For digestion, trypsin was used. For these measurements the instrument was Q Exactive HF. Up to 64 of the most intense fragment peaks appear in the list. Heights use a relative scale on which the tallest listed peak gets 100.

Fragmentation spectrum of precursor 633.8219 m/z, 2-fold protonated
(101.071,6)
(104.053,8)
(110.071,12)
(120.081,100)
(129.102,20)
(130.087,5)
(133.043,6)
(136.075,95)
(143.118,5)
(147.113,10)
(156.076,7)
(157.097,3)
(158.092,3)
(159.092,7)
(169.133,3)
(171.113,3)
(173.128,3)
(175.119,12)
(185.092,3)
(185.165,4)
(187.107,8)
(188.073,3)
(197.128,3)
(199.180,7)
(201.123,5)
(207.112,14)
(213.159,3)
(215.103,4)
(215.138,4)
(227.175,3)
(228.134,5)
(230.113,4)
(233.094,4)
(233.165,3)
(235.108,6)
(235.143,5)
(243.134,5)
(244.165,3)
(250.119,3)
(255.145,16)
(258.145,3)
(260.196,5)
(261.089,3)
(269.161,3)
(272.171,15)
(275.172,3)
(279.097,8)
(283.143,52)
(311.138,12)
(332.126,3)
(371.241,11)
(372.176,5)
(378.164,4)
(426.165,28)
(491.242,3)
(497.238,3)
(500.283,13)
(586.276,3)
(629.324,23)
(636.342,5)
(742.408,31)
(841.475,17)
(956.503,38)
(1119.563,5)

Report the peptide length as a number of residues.
Number of residues: 10.

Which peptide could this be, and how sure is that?
1) FYDVLEEVPR (99%)

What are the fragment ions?
120.08 Imm-F | 136.08 Imm-Y | 158.09 y1-NH3 | 169.13 VP-CO internal | 175.12 y1 | 185.17 VL-CO internal | 187.11 DV-CO internal | 197.13 VP internal | 213.16 VL internal | 215.10 DV internal | 215.14 LE-CO internal | 243.13 LE internal | 255.15 y2-NH3 | 272.17 y2 | 279.10 YD internal | 283.14 a2 | 311.14 b2 | 371.24 y3 | 372.18 LEE internal | 378.16 YDV internal | 426.17 b3 | 500.28 y4 | 629.32 y5 | 742.41 y6 | 841.48 y7 | 956.50 y8 | 1119.56 y9

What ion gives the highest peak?
At m/z 120.081 the ion is Imm-F, which denotes the immonium ion of phenylalanine.

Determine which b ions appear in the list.
b2 and b3.